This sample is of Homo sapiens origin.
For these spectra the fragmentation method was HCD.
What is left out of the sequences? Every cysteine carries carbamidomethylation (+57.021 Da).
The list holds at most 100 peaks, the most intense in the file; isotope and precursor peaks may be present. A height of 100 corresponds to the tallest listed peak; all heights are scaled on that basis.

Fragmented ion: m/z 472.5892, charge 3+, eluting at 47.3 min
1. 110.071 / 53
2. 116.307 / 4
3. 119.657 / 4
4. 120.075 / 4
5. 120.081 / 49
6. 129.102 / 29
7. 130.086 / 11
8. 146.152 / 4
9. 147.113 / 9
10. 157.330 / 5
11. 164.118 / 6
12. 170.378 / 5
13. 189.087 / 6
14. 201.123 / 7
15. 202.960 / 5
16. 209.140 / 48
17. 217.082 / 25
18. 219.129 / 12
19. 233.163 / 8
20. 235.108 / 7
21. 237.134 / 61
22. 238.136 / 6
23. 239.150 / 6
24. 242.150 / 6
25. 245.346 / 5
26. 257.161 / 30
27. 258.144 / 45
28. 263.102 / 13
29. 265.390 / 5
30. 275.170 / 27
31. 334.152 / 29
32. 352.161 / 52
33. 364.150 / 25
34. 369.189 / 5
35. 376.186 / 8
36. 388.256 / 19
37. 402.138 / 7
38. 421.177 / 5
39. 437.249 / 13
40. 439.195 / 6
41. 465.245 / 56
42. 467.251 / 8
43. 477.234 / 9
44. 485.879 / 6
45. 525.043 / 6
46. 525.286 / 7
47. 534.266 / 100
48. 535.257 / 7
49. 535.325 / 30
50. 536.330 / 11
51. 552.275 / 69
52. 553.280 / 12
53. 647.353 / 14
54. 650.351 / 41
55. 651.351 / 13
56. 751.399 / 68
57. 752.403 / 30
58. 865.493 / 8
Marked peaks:
147.11 → y1
275.17 → y2
388.26 → y3
535.33 → y4
650.35 → y5
751.40 → y6
237.13 → b2
352.16 → b3
465.25 → b4
552.28 → b5
129.10 → y1-H2O
130.09 → y1-NH3
257.16 → y2-H2O
258.14 → y2-NH3
467.25 → y8-H2O^2
334.15 → b3-H2O
534.27 → b5-H2O
647.35 → b6-H2O
209.14 → a2
437.25 → a4
189.09 → internal TD-CO
201.12 → internal IS
217.08 → internal TD
235.11 → internal DF-CO
242.15 → internal IQ
263.10 → internal DF
364.15 → internal TDF
376.19 → internal DFI
477.23 → internal LTDF
110.07 → imm(H)
120.08 → imm(F)
238.14 → b2 iso1
536.33 → y4 iso1
553.28 → b5 iso1
651.35 → y5 iso1
752.40 → y6 iso1
Best candidate: HVDISLTDFIQK [very strong]
Modifications: none
Chemical formula: C64H102N16O20
Calculated monoisotopic mass: 1414.7456 Da
Intensity explained: 89%
Bond coverage: 10 of 11
Taxon: Homo sapiens
Neutral mass: 1414.746 Da
Order taken from the database: H1-V2